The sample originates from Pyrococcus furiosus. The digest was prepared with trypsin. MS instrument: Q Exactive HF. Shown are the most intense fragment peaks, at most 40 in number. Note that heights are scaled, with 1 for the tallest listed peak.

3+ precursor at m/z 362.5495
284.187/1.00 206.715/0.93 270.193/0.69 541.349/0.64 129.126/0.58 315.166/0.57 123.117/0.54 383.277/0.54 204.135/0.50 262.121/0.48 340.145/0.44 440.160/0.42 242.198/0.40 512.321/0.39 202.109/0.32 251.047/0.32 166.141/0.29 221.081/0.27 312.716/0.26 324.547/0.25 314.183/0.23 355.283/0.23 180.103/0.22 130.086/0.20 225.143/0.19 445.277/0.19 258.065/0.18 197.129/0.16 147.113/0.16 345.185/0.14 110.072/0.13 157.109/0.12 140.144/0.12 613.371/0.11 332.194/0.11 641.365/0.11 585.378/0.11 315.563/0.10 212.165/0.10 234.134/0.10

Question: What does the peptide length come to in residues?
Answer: It has 9 residues.

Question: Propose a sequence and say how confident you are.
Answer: RILEELQGK
Estimated confidence: 0.99
Runners-up: n/a

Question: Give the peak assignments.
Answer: y1-NH3 = 130.086 | y1 = 147.113 | y2 = 204.135 | a2 = 242.198 | b2 = 270.193 | y3-H2O = 314.183 | y3-NH3 = 315.166 | y3 = 332.194 | a3 = 355.283 | b3 = 383.277 | y4 = 445.277 | b4 = 512.321 | a5 = 613.371 | b5 = 641.365